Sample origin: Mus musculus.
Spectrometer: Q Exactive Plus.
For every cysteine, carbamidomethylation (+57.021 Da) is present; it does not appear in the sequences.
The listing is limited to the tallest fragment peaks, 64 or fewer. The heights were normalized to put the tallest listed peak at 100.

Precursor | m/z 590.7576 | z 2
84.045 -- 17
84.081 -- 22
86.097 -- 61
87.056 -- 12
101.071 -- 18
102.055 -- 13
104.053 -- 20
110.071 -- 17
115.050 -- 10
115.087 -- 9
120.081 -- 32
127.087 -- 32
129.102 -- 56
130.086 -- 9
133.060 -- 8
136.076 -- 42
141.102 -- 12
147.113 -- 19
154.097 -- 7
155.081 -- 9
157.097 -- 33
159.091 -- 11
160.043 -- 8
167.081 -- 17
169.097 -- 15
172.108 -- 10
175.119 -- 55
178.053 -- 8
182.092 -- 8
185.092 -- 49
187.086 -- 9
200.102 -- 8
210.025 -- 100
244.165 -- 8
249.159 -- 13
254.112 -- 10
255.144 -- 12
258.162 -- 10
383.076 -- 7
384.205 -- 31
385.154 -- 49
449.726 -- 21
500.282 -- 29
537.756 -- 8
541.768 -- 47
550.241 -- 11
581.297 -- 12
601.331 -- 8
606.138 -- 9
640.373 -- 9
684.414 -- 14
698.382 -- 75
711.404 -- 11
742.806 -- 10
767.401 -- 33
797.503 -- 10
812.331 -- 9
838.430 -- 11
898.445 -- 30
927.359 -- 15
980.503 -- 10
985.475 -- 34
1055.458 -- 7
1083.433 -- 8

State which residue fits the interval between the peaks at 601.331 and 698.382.
The residue matching the gap of 97.051 is proline (P), residue mass 97.053.

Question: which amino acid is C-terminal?
R, that is, arginine.

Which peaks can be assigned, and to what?
175.119	y1 +R
500.282	y4 +PLD
601.331	y5 +T
698.382	y6 +P
185.092	b2 +PS
767.401	y7-H3PO4
384.205	y7-H3PO4++
898.445	y8-H3PO4
449.726	y8-H3PO4++
985.475	y9-H3PO4
167.081	b2-H2O
385.154	b4-H3PO4
157.097	a2
541.768	parent-H3PO4++
86.097	L/I immonium
104.053	M immonium

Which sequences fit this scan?
1. PSMS(ph)PTPLDR (prob. 99%)

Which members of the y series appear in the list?
y1, y4, y5 and y6.

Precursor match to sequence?
Theoretical m/z = 590.7570, thus error = +0.9 ppm.

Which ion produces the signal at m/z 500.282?
At m/z 500.282 the ion is y4, which denotes the last 4 residues (PLDR), charge 1+.